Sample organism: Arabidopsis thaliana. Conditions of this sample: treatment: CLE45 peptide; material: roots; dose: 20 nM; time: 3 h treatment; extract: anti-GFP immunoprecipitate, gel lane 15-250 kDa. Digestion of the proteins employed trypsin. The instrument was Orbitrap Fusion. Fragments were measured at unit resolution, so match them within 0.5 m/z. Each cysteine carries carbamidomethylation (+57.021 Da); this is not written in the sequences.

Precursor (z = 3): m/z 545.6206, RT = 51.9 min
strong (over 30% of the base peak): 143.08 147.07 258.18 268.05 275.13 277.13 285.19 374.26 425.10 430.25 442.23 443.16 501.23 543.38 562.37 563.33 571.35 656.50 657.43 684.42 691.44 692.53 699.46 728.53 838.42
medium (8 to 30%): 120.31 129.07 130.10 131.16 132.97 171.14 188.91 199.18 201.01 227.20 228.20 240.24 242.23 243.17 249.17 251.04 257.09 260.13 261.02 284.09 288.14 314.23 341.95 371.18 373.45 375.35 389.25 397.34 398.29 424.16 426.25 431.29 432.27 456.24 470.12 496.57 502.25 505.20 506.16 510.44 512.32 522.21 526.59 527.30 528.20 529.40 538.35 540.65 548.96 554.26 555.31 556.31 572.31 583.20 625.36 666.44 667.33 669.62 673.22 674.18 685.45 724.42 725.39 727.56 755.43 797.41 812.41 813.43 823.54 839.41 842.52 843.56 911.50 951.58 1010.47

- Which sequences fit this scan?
  IQEAIELFEGMVQK
Reliability: confident

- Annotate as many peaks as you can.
  * 147.07 = y1
* 242.23 = b2
* 275.13 = y2
* 371.18 = b3
* 374.26 = y3
* 442.23 = b4
* 505.20 = y4
* 555.31 = b5
* 562.37 = y5
* 563.33 = y5 13C
* 684.42 = b6
* 685.45 = b6 13C
* 691.44 = y6
* 692.53 = y6 13C
* 797.41 = b7
* 838.42 = y7
* 839.41 = y7 13C
* 951.58 = y8

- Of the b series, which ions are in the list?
  b2, b3, b4, b5, b6 and b7.

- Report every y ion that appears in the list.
  y1, y2, y3, y4, y5, y6, y7 and y8.

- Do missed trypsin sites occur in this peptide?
  Zero.

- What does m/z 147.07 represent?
  The ion y1 accounts for m/z 147.07: the last residue (K), charge 1+.